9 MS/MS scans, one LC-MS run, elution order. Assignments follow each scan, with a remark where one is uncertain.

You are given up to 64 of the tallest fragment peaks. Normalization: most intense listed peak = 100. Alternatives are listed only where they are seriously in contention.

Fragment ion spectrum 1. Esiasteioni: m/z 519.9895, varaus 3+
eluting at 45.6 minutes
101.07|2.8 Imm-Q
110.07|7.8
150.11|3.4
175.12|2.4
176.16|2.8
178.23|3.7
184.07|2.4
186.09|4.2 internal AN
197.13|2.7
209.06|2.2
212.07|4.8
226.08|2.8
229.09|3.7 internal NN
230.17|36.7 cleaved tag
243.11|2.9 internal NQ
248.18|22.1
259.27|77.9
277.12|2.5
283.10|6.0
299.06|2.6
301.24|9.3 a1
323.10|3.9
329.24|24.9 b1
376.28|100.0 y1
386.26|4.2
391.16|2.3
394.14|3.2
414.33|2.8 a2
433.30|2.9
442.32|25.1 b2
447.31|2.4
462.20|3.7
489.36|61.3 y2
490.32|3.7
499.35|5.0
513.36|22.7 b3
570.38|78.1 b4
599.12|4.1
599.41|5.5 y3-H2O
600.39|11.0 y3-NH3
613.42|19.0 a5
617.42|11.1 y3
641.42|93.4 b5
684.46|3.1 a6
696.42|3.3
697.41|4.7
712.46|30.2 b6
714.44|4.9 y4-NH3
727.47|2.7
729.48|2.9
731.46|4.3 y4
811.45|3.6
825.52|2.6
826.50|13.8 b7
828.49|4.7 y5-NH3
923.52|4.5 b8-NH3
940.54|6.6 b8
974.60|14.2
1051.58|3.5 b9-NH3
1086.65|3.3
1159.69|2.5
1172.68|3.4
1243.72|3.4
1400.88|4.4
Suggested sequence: [TMT6plex]-VIAGAANNQLK[TMT6plex] isolated at M+1 (99%)
Chemical formula: C63[13C]8H123N17[15N]2O19; Explained intensity: 72%

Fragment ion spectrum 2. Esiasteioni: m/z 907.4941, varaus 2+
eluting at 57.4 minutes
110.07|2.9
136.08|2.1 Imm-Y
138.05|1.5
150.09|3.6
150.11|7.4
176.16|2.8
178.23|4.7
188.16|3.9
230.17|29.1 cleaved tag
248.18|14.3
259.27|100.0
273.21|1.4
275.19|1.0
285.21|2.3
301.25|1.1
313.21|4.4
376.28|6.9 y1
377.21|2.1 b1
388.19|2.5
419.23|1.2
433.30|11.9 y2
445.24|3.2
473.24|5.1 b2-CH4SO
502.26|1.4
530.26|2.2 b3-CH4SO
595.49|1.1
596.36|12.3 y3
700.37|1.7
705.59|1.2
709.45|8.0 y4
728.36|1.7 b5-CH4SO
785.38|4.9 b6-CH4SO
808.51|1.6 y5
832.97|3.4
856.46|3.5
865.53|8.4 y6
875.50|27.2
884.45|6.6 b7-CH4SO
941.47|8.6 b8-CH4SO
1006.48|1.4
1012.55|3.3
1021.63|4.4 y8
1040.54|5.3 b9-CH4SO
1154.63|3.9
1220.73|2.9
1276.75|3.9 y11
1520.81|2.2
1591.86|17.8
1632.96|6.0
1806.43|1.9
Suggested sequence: [TMT6plex]-M[Oxidation]C[Carbamidomethyl]GPTGVGVLYGK[TMT6plex] isolated at M+1 (99%)
Chemical formula: C74[13C]8H135N17[15N]2O22S2; Explained intensity: 35%

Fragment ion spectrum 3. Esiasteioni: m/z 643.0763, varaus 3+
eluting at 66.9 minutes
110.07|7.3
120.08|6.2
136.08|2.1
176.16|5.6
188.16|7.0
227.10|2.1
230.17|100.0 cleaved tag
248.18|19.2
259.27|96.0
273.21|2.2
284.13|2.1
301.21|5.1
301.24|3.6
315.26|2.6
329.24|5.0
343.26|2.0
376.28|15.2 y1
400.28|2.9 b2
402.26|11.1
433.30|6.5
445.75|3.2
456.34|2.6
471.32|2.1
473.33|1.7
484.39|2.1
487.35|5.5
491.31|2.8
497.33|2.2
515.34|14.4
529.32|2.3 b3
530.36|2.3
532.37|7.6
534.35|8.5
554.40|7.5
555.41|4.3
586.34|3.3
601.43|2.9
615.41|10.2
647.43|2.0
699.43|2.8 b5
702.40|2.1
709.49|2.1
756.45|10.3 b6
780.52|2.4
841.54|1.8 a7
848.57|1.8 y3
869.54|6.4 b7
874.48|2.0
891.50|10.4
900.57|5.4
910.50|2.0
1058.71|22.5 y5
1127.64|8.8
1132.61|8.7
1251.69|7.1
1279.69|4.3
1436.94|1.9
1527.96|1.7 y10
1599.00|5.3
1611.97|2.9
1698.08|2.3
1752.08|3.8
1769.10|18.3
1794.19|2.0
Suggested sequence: [TMT6plex]-GLEVAGLIPN[Deamidated]K[TMT6plex]K[TMT6plex] (60%)

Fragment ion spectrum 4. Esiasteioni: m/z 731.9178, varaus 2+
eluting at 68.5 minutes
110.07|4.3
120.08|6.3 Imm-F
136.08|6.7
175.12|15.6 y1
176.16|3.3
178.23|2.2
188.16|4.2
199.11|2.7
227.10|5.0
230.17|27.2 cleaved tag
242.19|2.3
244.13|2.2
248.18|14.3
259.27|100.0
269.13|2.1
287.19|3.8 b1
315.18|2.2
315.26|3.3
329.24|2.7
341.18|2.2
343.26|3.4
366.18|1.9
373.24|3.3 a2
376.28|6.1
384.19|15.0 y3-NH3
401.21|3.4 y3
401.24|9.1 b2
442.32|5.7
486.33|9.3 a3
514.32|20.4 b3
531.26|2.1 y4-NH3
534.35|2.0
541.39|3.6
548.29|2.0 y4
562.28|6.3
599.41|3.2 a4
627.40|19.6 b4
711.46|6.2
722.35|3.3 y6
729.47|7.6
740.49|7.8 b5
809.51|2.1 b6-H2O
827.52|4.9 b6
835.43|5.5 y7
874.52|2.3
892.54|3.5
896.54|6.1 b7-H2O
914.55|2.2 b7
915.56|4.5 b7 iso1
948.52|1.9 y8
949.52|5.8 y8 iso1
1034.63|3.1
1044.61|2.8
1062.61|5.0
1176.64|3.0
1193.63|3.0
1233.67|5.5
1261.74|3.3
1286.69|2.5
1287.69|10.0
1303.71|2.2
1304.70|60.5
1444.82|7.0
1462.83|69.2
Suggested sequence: [TMT6plex]-GNLILSSFPER isolated at M+1 (99%)
Chemical formula: C63[13C]4H109N16[15N]O19; Explained intensity: 32%

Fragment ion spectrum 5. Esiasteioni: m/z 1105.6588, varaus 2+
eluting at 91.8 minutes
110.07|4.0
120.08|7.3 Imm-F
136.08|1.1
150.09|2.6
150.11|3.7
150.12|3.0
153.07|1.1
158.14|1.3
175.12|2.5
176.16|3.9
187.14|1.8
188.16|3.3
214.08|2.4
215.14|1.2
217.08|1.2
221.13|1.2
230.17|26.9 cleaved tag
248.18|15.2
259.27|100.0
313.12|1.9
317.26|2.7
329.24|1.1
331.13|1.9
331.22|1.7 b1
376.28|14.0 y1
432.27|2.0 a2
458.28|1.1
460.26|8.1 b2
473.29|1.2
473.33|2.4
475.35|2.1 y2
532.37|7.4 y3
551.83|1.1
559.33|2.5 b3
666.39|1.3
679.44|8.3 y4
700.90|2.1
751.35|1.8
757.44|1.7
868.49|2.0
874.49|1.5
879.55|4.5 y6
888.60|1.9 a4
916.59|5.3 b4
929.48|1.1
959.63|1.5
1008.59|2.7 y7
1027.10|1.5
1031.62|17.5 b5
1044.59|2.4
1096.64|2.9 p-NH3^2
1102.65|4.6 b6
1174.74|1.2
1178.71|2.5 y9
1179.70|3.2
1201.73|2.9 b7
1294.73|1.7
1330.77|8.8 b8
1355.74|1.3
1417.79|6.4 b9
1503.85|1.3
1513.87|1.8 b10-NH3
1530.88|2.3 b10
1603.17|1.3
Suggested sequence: [TMT6plex]-TEVK[TMT6plex]DAVESIFGVK[TMT6plex] isolated at M+1 (99%)
Chemical formula: C92[13C]12H172N19[15N]3O29; Explained intensity: 43%

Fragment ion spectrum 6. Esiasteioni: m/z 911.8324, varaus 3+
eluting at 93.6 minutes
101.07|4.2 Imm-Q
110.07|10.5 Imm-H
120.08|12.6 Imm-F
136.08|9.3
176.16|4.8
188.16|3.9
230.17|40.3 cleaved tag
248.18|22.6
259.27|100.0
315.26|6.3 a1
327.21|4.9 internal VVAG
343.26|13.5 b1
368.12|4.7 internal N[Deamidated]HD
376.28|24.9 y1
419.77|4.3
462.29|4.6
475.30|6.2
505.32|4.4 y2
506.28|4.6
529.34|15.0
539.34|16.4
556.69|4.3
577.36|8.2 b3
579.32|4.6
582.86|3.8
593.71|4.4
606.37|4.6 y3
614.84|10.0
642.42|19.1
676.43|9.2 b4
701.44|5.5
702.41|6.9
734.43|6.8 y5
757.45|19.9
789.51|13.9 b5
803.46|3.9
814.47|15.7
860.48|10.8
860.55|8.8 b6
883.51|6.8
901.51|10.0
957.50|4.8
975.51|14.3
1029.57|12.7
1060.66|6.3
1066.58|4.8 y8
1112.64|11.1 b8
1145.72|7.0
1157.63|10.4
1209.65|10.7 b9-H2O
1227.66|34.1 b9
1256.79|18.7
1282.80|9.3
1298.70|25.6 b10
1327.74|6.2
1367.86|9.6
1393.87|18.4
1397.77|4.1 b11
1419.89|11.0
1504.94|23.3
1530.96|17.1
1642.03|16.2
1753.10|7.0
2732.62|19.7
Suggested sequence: [TMT6plex]-LFSVLAN[Deamidated]HDAVVVAGFQGATEK[TMT6plex] isolated at M+1 (80%); or [TMT6plex]-LFSVLAN[Deamidated]HDAVVVAGFQ[Deamidated]GATEK[TMT6plex] (10%)
Deamidation and a 13C precursor both add about 1 Da.

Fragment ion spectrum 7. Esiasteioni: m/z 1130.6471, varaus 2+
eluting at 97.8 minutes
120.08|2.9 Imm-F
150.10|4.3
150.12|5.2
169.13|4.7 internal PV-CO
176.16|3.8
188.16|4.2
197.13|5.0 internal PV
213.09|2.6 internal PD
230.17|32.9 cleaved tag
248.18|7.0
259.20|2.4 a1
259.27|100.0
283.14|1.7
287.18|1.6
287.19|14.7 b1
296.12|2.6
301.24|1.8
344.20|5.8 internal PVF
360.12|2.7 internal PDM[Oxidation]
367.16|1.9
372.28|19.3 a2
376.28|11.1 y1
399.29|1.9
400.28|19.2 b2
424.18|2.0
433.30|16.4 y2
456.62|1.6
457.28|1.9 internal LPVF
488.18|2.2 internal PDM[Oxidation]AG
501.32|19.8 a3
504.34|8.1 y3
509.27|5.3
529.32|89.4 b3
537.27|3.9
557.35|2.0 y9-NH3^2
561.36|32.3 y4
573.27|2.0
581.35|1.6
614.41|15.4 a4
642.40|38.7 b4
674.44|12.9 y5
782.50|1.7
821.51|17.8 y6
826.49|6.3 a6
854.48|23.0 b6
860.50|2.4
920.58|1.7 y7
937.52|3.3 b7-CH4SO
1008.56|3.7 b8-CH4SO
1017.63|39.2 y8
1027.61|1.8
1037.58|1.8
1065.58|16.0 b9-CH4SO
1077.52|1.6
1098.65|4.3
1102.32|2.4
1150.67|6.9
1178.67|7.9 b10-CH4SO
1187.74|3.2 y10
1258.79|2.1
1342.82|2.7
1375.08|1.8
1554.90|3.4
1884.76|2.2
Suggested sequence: [TMT6plex]-GIELPDM[Oxidation]AGLPVFIGAGK[TMT6plex] isolated at M+1 (99%)
Chemical formula: C98[13C]8H173N21[15N]2O28S; Explained intensity: 72%

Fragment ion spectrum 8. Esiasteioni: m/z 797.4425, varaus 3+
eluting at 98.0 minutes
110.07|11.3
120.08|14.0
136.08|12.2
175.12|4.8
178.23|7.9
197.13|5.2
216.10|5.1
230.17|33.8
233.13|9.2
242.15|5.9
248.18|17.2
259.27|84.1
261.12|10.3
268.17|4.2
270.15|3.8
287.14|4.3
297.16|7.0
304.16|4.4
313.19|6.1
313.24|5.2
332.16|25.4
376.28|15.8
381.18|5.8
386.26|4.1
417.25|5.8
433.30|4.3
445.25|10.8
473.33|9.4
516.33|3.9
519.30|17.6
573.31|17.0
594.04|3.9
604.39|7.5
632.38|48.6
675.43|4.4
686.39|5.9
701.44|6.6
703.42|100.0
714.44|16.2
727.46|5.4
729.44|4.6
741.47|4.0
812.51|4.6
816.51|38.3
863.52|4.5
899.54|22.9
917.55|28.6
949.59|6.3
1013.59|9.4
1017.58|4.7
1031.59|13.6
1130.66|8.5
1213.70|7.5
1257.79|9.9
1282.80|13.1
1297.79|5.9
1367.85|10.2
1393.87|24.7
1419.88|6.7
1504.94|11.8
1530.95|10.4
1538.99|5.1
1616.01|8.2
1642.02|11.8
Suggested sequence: no peptide assigned

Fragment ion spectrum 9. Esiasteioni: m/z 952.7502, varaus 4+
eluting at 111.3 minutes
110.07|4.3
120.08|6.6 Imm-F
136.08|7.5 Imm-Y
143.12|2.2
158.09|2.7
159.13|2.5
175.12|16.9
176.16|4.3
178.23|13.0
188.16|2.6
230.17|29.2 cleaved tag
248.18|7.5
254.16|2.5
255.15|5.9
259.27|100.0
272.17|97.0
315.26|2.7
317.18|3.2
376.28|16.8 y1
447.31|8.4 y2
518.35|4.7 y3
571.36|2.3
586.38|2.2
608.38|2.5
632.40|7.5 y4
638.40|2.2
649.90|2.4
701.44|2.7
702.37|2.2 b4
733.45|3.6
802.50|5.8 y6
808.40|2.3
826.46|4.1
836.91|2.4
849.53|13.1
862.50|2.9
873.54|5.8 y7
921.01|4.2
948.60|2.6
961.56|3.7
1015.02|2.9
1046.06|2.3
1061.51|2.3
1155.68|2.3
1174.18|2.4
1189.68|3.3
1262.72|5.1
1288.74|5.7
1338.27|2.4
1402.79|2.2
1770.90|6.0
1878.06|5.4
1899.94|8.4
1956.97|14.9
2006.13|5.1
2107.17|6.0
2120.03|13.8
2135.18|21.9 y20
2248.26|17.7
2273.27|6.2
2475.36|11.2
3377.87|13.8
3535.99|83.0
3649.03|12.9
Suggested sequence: [TMT6plex]-NRSDLFFAGQM[Oxidation]TGVEGYVESAASGLVAGINAAK[TMT6plex] isolated at M+3 (70%); or [TMT6plex]-NRSDLFFAGQ[Deamidated]M[Oxidation]TGVEGYVESAASGLVAGINAAK[TMT6plex] isolated at M+2 (10%)
Deamidation and a 13C precursor both add about 1 Da.

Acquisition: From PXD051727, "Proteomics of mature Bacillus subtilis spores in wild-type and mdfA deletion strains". Source organism: Bacillus subtilis PY79. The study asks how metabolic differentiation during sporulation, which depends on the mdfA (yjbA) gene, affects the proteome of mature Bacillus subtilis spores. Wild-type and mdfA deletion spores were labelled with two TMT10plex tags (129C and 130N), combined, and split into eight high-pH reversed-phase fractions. Enzymatic digestion was performed using trypsin. Note that the instrument was Orbitrap Fusion.